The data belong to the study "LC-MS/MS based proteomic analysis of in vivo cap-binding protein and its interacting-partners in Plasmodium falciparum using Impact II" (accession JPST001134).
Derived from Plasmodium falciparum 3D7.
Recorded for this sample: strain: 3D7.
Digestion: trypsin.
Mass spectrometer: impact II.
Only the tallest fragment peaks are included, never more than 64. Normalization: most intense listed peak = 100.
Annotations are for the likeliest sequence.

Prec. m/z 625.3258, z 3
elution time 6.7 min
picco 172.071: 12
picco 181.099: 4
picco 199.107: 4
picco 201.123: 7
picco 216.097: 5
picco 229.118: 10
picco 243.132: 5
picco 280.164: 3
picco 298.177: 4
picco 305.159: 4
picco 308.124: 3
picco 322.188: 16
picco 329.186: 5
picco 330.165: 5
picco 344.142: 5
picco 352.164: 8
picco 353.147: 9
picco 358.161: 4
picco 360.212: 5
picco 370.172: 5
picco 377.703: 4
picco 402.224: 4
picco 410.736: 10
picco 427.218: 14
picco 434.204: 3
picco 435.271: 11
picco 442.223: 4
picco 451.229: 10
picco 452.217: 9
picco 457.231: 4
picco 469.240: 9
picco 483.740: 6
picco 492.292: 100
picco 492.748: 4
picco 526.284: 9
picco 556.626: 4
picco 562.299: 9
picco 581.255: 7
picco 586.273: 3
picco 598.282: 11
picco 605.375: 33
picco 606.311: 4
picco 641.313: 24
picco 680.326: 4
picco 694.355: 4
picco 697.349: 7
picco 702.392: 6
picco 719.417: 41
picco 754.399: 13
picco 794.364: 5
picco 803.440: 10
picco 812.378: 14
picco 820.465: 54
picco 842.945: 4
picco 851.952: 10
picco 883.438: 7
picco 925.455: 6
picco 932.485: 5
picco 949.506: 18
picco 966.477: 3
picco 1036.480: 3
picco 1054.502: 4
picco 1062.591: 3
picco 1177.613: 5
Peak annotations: 322.19 is y(2), 435.27 is y(3), 492.29 is y(4), 605.38 is y(5), 719.42 is y(6), 360.21 is y(6)(2+), 820.47 is y(7), 410.74 is y(7)(2+), 949.51 is y(8), 1062.59 is y(9), 1177.61 is y(10), 851.95 is y(15)(2+), 172.07 is b(2), 370.17 is b(4), 469.24 is b(5), 598.28 is b(6), 697.35 is b(7), 812.38 is b(8), 925.46 is b(9), 1054.50 is b(10), 305.16 is y(2)-17, 702.39 is y(6)-17, 402.22 is y(7)-17(2+), 932.49 is y(8)-17, 694.36 is y(12)-18(2+), 842.95 is y(15)-18(2+), 352.16 is b(4)-18, 353.15 is b(4)-17, 451.23 is b(5)-18, 452.22 is b(5)-17, 581.26 is b(6)-17, 680.33 is b(7)-17, 794.36 is b(8)-18, 199.11 is internal-PT, 201.12 is internal-TV, 216.10 is internal-TN, 229.12 is internal-VE, 243.13 is internal-LE, 280.16 is internal-PTV-18, 298.18 is internal-PTV, 330.17 is internal-TVE, 344.14 is internal-EVD, 358.16 is internal-DLE, 427.22 is internal-PTVE, 457.23 is internal-EVDL, 526.28 is internal-PTVEV, 641.31 is internal-PTVEVD
Putative IDs:
1. GNPTVEVDLETNLGIFR, 99%
Monoisotopic mass: 1872.9581 Da
Intensity explained: 86%
Cleavages seen: 13 of 16
Source protein: Enolase (ENO, Q8IJN7)
Residues: 18-34
Precursor neutral mass: 1872.956 Da